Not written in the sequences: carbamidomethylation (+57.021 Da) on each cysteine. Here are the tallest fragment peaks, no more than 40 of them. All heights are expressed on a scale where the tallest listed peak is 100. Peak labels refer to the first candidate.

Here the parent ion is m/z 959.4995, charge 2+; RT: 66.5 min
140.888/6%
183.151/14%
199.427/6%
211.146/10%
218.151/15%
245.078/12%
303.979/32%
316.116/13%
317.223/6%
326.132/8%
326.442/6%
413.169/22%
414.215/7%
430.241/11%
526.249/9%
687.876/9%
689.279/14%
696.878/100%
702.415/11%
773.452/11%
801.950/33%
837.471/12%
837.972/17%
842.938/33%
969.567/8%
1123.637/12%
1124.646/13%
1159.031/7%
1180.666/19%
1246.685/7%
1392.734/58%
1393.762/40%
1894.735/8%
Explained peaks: 218.151 (y2 +AK), 317.223 (y3 +V), 702.415 (y7), 773.452 (y8 +A), 969.567 (y10 +PV), 1123.637 (y12 +PG), 1180.666 (y13 +G), 1392.734 (y15 +PD), 696.878 (y15++), 801.950 (y17++ +PL), 837.471 (y18++ +A), 245.078 (b2 +DE), 316.116 (b3 +A), 413.169 (b4 +P), 526.249 (b5 +L), 687.876 (y15-H2O++), 183.151 (PL-CO internal), 211.146 (PL internal), 837.972 (y18++ iso1), 1124.646 (y12 iso1)
Likeliest peptide: DEAPLPDGPGPVAGQSLVAK
Probability correct: 99%
Elemental formula: C84H136N22O29
Theoretical neutral mass: 1916.9844 Da
Bonds covered: 11 of 19
Protein's organism: Bos taurus

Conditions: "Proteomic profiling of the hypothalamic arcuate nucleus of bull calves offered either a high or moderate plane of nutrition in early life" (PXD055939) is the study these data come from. The material is from Bos taurus. The study asks how a high versus moderate plane of nutrition from 2 to 12 weeks of age affects the proteome of the hypothalamic arcuate nucleus in dairy bull calves, in the context of earlier reproductive development. Arcuate nucleus tissue was collected at 12 weeks of age from calves in both diet groups and analysed by label-free proteomics, alongside miRNA and mRNA sequencing. Recorded for this sample: material: hypothalamic arcuate nucleus. Proteolysis: trypsin. Note that the data were acquired on Q Exactive HF with HCD fragmentation.